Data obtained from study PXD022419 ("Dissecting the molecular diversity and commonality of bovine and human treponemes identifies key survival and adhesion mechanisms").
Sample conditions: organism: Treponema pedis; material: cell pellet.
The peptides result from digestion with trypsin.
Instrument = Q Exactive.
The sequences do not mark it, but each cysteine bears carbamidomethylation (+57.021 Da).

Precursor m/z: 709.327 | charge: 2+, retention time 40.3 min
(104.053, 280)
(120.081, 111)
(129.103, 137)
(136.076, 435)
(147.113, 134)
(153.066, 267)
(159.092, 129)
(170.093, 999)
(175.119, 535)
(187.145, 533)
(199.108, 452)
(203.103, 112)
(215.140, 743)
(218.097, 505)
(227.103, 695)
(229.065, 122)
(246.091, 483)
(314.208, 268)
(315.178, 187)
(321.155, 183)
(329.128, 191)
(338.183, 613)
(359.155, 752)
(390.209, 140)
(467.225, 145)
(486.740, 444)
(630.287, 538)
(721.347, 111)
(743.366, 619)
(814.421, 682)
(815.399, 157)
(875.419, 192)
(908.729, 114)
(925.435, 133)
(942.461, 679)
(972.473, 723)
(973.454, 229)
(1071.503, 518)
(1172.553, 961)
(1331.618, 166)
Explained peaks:
m/z 175.119: y1
m/z 338.183: y2
m/z 467.225: y3
m/z 630.287: y4
m/z 743.366: y5
m/z 814.421: y6
m/z 942.461: y7
m/z 1071.503: y8
m/z 1172.553: y9
m/z 246.091: b2
m/z 321.155: y2-NH3
m/z 925.435: y7-NH3
m/z 229.065: b2-NH3
m/z 329.128: b3-H2O
m/z 218.097: a2
m/z 359.155: internal TEQ
m/z 104.053: immonium M
m/z 136.076: immonium Y
Candidate: NMTEQALYEYR
Probability correct: 0.99
Chemical formula: C61H92N16O21S
Calculated mass: 1416.6344 Da
Intensity explained: 54%
Backbone bonds with an ion: 9 of 10
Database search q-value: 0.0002
Protein match: TPR protein (TPE_1563, S6A082)
Residues: 333-343
Order not fixed by the main ion series: N1-M2